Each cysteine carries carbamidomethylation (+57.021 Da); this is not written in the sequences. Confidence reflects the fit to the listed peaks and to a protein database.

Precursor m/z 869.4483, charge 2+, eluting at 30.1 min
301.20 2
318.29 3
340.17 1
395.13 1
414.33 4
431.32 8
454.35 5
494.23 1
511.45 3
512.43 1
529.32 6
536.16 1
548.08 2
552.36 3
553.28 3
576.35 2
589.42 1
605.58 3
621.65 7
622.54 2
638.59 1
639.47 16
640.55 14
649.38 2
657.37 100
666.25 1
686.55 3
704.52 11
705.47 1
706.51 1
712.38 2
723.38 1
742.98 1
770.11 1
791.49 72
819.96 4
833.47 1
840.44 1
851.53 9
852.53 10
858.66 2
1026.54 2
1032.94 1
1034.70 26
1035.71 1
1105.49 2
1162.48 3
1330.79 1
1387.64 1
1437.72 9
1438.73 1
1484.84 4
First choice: VGPPGPAGAPGPAGPAGEPGK
Conf.: 99%
Calculated monoisotopic mass: 1736.8846 Da | Backbone bonds with an ion: 6 of 20 | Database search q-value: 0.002 | Protein's organism: Mus musculus | Residues the ladder does not order: P4-A7, G8-A9, P10-E18, P19-K21
Fragment annotation: y19++ at 791.49; y12 at 1034.70; b9 at 704.52; b18 at 1437.72; y20++ at 819.96; y18 at 1484.84; b9-H2O at 686.55; a8 at 605.58; b7 at 576.35; b18 iso1 at 1438.73; b9 iso1 at 705.47; y12 iso1 at 1035.71

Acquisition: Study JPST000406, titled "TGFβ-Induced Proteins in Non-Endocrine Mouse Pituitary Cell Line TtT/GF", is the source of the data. Sampled organism(s): Mus musculus. The sample: strain: TtT/GF; material: cultured cells; silac mix: vehicle (light) and TGFβ (heavy); fraction: fraction 12. Enzymatic digestion was performed using trypsin. The mass spectrometer was LTQ Orbitrap. MS2 resolution: low (0.5 m/z tolerance).